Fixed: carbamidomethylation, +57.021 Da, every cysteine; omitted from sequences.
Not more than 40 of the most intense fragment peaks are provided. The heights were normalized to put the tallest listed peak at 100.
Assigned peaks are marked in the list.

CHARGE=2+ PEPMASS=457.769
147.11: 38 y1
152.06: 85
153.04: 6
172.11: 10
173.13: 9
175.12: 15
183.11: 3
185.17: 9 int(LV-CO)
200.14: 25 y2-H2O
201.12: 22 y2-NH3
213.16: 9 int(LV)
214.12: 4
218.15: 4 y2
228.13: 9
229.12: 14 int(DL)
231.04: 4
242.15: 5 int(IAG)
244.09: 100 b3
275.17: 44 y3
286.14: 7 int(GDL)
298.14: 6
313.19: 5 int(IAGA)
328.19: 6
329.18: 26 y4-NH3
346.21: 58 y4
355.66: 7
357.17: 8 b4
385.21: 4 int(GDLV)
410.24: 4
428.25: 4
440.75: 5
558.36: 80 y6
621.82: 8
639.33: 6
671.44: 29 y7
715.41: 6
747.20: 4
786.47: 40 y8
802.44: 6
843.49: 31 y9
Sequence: AGDLVIAGAK 99%
Mods: none; Monoisotopic mass: 913.5233 Da; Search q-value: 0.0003; From protein: Periodic tryptophan protein 2 homolog (F55F8.3, P91341); Location: 456-465; Observed mass: 913.523 Da; Order not fixed by the main ion series: V5-I6

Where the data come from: Sample from Caenorhabditis elegans. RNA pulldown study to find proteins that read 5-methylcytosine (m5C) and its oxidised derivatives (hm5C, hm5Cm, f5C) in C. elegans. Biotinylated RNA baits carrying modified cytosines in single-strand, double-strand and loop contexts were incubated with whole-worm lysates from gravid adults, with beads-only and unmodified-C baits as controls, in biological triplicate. Sample details: material: whole worm lysate, RNA bait pulldown; time: gravid adult; medium: NGM plates with E. coli HB101. Enzyme used for proteolysis: trypsin. Which instrument? Q Exactive. The software merged each recognised isotope cluster into one peak at charge 1.